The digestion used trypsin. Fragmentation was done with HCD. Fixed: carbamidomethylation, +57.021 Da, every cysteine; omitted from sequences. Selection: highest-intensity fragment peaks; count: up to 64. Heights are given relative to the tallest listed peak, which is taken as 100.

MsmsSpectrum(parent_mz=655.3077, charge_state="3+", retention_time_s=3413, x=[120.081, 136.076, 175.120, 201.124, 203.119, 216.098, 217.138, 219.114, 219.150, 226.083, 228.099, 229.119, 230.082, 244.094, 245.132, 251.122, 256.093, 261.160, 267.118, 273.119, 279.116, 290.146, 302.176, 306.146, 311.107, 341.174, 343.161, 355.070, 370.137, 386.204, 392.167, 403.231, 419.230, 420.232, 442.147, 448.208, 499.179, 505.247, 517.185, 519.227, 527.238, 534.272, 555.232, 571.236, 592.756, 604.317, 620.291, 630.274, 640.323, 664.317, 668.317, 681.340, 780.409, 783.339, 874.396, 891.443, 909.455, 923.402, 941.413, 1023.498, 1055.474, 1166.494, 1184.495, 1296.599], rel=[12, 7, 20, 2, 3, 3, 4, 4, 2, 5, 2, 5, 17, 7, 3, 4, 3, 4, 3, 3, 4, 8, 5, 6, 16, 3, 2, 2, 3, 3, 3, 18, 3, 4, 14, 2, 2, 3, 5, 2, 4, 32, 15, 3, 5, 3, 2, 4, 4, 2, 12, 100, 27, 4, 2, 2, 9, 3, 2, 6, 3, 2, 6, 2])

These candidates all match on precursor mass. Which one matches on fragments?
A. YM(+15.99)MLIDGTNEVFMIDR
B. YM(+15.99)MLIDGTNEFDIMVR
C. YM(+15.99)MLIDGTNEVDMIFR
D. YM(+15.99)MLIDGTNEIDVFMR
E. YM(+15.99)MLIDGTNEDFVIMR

A: YM(+15.99)MLIDGTNEVFMIDR. b and y ions with a match: 17 for A, 14 for B, 15 for C, 13 for D and 13 for E.

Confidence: 98%
What each peak is:
mz,ion
120.081,immonium F
136.076,immonium Y
175.120,y(1)
201.124,internal ID-CO
216.098,internal TN
217.138,internal ML-CO
226.083,internal NE-H2O
229.119,internal ID
244.094,internal NE
245.132,internal ML
251.122,internal FM-CO
273.119,y(2)-NH3
279.116,internal FM
290.146,y(2)
311.107,b(2)
341.174,y(5)++
343.161,internal NEV
386.204,y(3)-NH3
392.167,internal M(+15.99)ML
403.231,y(3)
442.147,b(3)
527.238,a(4)
534.272,y(4)
555.232,b(4)
604.317,b(5)-CH4SO
640.323,a(5)
664.317,y(5)-NH3
668.317,b(5)
681.340,y(5)
780.409,y(6)
783.339,b(6)
891.443,y(7)-H2O
909.455,y(7)
923.402,b(8)-H2O
941.413,b(8)
1023.498,y(8)
1166.494,b(10)-H2O
1184.495,b(10)
1296.599,y(11)